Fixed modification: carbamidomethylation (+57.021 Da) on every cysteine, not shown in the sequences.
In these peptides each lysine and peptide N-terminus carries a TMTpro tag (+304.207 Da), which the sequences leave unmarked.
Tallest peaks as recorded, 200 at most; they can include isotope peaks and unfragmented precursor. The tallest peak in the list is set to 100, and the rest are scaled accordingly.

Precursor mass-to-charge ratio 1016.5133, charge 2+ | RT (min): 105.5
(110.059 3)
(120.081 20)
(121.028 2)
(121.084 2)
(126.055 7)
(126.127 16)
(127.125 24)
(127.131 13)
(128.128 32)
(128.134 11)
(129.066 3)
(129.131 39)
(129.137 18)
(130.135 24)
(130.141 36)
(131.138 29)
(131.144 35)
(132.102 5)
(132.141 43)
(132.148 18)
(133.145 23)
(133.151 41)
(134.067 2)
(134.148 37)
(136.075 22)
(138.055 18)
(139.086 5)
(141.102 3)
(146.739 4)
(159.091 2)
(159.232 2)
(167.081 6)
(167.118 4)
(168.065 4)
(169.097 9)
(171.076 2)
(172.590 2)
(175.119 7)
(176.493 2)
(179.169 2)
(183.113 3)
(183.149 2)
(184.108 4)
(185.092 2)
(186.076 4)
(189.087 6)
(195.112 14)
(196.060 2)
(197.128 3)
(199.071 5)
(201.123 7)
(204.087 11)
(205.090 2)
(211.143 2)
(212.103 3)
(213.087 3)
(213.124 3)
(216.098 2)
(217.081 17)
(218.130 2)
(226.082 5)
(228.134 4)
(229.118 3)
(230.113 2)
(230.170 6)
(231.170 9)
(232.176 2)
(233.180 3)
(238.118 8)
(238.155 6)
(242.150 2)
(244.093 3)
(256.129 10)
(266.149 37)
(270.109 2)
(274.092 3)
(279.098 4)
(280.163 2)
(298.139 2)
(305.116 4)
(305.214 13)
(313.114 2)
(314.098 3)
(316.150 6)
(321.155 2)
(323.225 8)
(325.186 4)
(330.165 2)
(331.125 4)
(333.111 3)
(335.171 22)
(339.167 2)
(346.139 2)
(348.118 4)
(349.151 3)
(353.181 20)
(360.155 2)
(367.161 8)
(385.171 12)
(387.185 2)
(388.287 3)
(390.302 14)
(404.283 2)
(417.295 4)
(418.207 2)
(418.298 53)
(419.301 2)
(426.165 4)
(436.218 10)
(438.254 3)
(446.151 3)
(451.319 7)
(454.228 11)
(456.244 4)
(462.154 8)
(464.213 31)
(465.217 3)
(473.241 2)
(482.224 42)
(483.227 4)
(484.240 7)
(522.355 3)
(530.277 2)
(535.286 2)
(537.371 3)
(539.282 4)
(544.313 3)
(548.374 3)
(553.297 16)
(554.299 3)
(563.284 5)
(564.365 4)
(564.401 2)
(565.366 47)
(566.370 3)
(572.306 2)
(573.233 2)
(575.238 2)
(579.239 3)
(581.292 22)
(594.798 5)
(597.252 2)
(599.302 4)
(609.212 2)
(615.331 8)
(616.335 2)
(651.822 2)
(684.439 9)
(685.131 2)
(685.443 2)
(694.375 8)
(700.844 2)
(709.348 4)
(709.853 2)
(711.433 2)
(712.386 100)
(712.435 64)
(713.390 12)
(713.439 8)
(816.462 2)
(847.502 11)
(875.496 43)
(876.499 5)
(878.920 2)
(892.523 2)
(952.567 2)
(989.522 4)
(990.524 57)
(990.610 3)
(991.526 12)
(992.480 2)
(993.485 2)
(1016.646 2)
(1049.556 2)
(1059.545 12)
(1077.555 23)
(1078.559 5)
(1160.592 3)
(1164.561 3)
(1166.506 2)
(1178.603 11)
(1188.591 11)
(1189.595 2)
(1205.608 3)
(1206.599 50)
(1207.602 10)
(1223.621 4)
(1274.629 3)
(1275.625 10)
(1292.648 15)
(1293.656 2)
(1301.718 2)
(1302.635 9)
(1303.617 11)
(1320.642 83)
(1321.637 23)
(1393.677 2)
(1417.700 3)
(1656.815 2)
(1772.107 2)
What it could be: {"IFFYDSENPPASEVL": "99%"}
Elemental formula: C89[13C]7H139N17[15N]2O29
Calculated monoisotopic mass: 2031.0162 Da
Precursor mass error: -2.0 ppm
Matched intensity: 77%
Precursor neutral mass: 2031.012 Da
Termini: one end was not made by the enzyme
Peak labels:
* 712.386 = y(7)
* 1320.642 = b(8)
* 712.435 = b(3)
* 990.524 = b(5)
* 418.298 = b(1)
* 1206.599 = b(7)
* 565.366 = b(2)
* 132.141 = reporter ion
* 875.496 = b(4)
* 482.224 = int(PPASE)
* 133.151 = reporter ion
* 129.131 = reporter ion
* 134.148 = reporter ion
* 266.149 = int(PPA)
* 130.141 = reporter ion
* 131.144 = reporter ion
* 128.128 = reporter ion
* 131.138 = reporter ion
* 130.135 = reporter ion
* 127.125 = reporter ion
* 133.145 = reporter ion
* 1321.637 = b(8) 13C
* 1077.555 = b(6)
* 136.075 = Imm-Y
* 581.292 = int(PPASEV)
* 353.181 = int(PPAS)
* 120.081 = Imm-F
* 132.148 = reporter ion
* 129.137 = reporter ion
* 217.081 = int(SE)
* 126.127 = reporter ion
* 1292.648 = a(8)
* 195.112 = int(PP)
* 390.302 = a(1)
* 305.214 = whole tag
* 127.131 = reporter ion
* 1059.545 = b(6)-H2O
* 713.390 = y(7) 13C
* 991.526 = b(5) 13C
* 385.171 = int(PASE)
* 1303.617 = b(8)-NH3
* 128.134 = reporter ion
* 1178.603 = a(7)
* 1188.591 = b(7)-H2O
* 847.502 = a(4)
* 256.129 = int(PAS)
* 1207.602 = b(7) 13C
* 169.097 = int(PA)
* 684.439 = a(3)
* 1302.635 = b(8)-H2O
* 231.170 = y(2)
* 238.118 = int(PAS-H2O)
* 694.375 = y(7)-H2O
* 615.331 = y(6)
* 713.439 = b(3) 13C
* 201.123 = int(EV-CO)
* 484.240 = int(PASEV)
* 189.087 = int(SE-CO)
* 316.150 = int(SEV)
* 1078.559 = b(6) 13C
* 876.499 = b(4) 13C
* 199.071 = int(SE-H2O)
* 226.082 = int(EN-H2O)
* 426.165 = int(FYD)
* 331.125 = int(SEN)
* 279.098 = int(YD)
* 483.227 = int(PPASE) 13C
* 167.118 = int(PP-CO)
* 184.108 = int(NP-CO)
* 229.118 = int(EV)
* 141.102 = int(PA-CO)
* 212.103 = int(NP)
* 1417.700 = b(9)
* 537.371 = a(2)
* 244.093 = int(EN)
* 566.370 = b(2) 13C
* 446.151 = int(DSEN)
* 1049.556 = a(6)
* 573.233 = int(FFYD)
* 616.335 = y(6) 13C
* 685.443 = a(3) 13C
* 1293.656 = a(8) 13C
* 232.176 = y(2) 13C
* 1189.595 = b(7)-H2O 13C
* 313.114 = int(SEN-H2O)
* 298.139 = int(SEV-H2O)
* 419.301 = b(1) 13C
* 121.084 = Imm-F 13C
* 387.185 = int(ASEV)
* 216.098 = int(EN-CO)

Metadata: The specimen is from Homo sapiens. Protein digestion was performed with trypsin. Spectra from Orbitrap Exploris 480, fragmentation method HCD.